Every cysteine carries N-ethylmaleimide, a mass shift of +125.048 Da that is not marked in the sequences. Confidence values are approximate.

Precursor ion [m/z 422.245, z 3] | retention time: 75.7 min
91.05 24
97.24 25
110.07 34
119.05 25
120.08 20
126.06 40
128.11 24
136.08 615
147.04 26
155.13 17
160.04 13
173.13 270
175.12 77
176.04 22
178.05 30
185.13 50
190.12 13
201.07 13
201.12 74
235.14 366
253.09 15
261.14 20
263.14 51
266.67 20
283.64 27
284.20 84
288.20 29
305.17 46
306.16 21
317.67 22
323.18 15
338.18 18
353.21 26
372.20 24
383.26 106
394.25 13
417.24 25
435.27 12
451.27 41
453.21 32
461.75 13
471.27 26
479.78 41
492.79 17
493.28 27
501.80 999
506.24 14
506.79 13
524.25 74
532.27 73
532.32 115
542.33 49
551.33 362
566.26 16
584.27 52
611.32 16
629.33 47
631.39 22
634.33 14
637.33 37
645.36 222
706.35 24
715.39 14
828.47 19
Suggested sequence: YVTNRVPFLR
Confidence: 0.99
Elemental formula: C59H93N17O14
Calculated mass: 1263.7088 Da
Intensity explained: 69%
Cleavages seen: 9 of 9
Source protein: procollagen-proline 4-dioxygenase (PH4alphaEFB, Q9VA69)
Observed mass: 1263.713 Da
Residues whose order the peaks leave open: none
Peaks accounted for:
m/z 120.08: imm F
m/z 136.08: imm Y
m/z 173.13: internal VT-CO
m/z 175.12: y1
m/z 201.12: internal VT
m/z 235.14: a2
m/z 263.14: b2
m/z 266.67: y4++
m/z 288.20: y2
m/z 317.67: b5++
m/z 372.20: internal TNR
m/z 394.25: y6++
m/z 435.27: y3
m/z 451.27: y7++
m/z 471.27: internal VTNR
m/z 492.79: y8-H2O++
m/z 493.28: y8-NH3++
m/z 501.80: y8++
m/z 532.32: y4
m/z 542.33: y9-H2O++
m/z 551.33: y9++
m/z 631.39: y5
m/z 634.33: b5
m/z 715.39: b6-H2O

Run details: In terms of species, the sample is from Drosophila melanogaster. The study asks how the E3 ubiquitin ligase Hakai contributes to the m6A mRNA methyltransferase complex in Drosophila S2R+ cells. Proteome analyses compared Hakai-depleted cells with lacZ dsRNA control cells using SILAC forward and reverse label swaps, and label-free proteomes were acquired for control knockdowns. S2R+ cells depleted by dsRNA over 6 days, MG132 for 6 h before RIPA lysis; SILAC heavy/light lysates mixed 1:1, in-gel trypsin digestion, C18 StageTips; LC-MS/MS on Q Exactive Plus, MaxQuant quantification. Sample details: strain: S2R+; material: cells; silac mix: Hakai knockdown (heavy) vs lacZ control knockdown (light), forward. Digestion protease: trypsin. Instrument: Q Exactive Plus, HCD.